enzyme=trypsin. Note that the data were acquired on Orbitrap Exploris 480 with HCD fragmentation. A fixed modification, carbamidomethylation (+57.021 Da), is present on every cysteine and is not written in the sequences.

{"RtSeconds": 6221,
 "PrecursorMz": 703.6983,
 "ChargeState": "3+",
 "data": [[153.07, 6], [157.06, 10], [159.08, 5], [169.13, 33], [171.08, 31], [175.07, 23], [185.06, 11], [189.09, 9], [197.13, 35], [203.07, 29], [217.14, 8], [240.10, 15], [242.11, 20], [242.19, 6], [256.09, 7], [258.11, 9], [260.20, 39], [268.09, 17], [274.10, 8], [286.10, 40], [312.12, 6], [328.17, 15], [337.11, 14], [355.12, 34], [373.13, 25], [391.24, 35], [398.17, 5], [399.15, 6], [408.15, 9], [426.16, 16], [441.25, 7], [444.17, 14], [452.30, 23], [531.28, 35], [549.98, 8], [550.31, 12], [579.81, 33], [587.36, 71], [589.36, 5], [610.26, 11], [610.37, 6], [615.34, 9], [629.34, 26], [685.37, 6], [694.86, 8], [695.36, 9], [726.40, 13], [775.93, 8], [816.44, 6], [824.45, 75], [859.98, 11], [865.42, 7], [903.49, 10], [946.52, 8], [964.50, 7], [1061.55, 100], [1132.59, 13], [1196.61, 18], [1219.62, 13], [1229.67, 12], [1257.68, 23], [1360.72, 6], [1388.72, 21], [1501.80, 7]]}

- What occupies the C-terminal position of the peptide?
  Lysine (K).

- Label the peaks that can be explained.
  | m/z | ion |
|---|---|
| 175.07 | a2 |
| 185.06 | b2-H2O |
| 203.07 | b2 |
| 242.19 | y2-H2O |
| 260.20 | y2 |
| 286.10 | b3-H2O |
| 328.17 | PVM internal |
| 373.13 | b4-H2O |
| 391.24 | y3 |
| 441.25 | PVML internal |
| 444.17 | b5-H2O |
| 452.30 | PVVR internal |
| 587.36 | y5 |
| 610.26 | PPWND internal |
| 685.37 | y6-NH3 |
| 726.40 | y12(2+) |
| 775.93 | y13(2+) |
| 824.45 | y14(2+) |
| 859.98 | y15(2+) |
| 903.49 | y16(2+) |
| 1196.61 | y10 |

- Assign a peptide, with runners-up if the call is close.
  1) DSTSAPVVRPPWNDPVMLK (99%)

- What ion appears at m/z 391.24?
  mz=391.24; ion=y3; description=the last 3 residues (MLK), charge 1+

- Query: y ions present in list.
  y2, y3, y5, y10, y12, y13, y14, y15 and y16.